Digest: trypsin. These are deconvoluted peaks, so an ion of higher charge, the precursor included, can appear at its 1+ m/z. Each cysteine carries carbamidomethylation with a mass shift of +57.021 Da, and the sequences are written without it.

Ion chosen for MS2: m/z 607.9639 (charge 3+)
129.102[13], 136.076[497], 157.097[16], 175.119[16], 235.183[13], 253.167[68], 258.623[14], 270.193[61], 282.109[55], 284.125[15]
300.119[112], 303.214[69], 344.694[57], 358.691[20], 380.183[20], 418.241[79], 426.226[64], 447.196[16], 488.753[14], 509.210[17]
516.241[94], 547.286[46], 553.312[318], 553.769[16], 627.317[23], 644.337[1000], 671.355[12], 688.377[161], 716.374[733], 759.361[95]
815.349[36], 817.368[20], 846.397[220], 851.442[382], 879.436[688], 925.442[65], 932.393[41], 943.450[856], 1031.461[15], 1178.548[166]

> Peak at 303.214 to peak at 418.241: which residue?
The residue matching the gap of 115.027 is aspartate (D), residue mass 115.027.

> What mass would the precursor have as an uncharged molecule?
Result 1820.870 Da; calc: (m/z − 1.00728) × 3.

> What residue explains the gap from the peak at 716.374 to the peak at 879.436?
A residue mass of 163.063, that of tyrosine (Y), matches the observed gap of 163.062.

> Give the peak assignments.
303.214 -> y(2)+, 418.241 -> y(3)+, 547.286 -> y(4)+, 644.337 -> y(5)+, 759.361 -> y(6)+, 380.183 -> y(6)++, 846.397 -> y(7)+, 943.450 -> y(8)+, 270.193 -> b(2)+, 553.312 -> b(5)+, 716.374 -> b(6)+, 358.691 -> b(6)++, 879.436 -> b(7)+, 488.753 -> b(8)++, 1178.548 -> b(10)+, 129.102 -> y(1)-H2O+, 627.317 -> y(5)-NH3+, 925.442 -> y(8)-H2O+, 253.167 -> b(2)-NH3+, 175.119 -> b(3)-H2O++, 688.377 -> a(6)+, 851.442 -> a(7)+, 282.109 -> int(PSD-H2O), 284.125 -> int(PGE), 300.119 -> int(PSD), 136.076 -> immonium Y

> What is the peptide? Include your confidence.
#1 IRPGEYYPSDPEDRK - 0.99

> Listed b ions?
b2, b5, b6, b7, b8 and b10.

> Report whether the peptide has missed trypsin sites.
The peptide has 1, after R14.

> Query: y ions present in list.
y2, y3, y4, y5, y6, y7 and y8.